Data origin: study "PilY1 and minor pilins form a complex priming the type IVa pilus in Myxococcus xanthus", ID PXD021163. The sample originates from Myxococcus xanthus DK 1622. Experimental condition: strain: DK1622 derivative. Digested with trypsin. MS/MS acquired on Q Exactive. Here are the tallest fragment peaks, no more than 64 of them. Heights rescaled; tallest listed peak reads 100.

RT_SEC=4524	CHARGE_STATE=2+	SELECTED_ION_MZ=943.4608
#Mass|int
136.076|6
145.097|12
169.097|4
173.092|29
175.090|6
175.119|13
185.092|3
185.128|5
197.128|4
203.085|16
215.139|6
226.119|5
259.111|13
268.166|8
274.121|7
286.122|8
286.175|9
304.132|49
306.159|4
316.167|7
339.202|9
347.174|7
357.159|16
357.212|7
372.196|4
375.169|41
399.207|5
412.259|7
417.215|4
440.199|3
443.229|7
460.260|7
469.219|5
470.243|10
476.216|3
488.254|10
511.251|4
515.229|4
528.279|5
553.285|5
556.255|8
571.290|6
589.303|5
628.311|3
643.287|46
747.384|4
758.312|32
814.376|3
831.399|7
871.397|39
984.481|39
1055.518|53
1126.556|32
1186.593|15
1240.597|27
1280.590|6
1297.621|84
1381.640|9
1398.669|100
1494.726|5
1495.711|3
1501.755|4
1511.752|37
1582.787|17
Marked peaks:
175.119 y1 +R
306.159 y2 +M
469.219 y3 +Y
556.255 y4 +S
643.287 y5 +S
758.312 y6 +D
871.397 y7 +L
984.481 y8 +L
1055.518 y9 +A
1126.556 y10 +A
1240.597 y11 +N
1297.621 y12 +G
1398.669 y13 +T
1511.752 y14 +L
1582.787 y15 +A
173.092 b2 +TA
304.132 b3 +M
375.169 b4 +A
488.254 b5 +L
589.303 b6 +T
831.399 b9 +GNA
1280.590 y12-NH3
1381.640 y13-NH3
1494.726 y14-NH3
286.122 b3-H2O
357.159 b4-H2O
470.243 b5-H2O
571.290 b6-H2O
628.311 b7-H2O
814.376 b9-NH3
145.097 a2
347.174 a4
460.260 a5
175.090 internal-AM-CO
185.128 internal-AL
197.128 internal-LT-H2O
203.085 internal-AM
215.139 internal-LT
268.166 internal-ALT-H2O
274.121 internal-AMA
286.175 internal-ALT
316.167 internal-MAL
417.215 internal-MALT
136.076 Imm-Y
Top candidate: TAMALTGNAALLDSSYMR (prob. 0.99)
Molecular formula: C79H132N22O27S2
Calculated mass: 1884.9074 Da
Share of listed intensity explained: 88%
Bonds covered: 16 of 17
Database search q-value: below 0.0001
From protein: Patatin-like phospholipase family protein (MXAN_4295, Q1D4F3)
Protein's organism: Myxococcus xanthus
Residues whose order the peaks leave open: T1-A2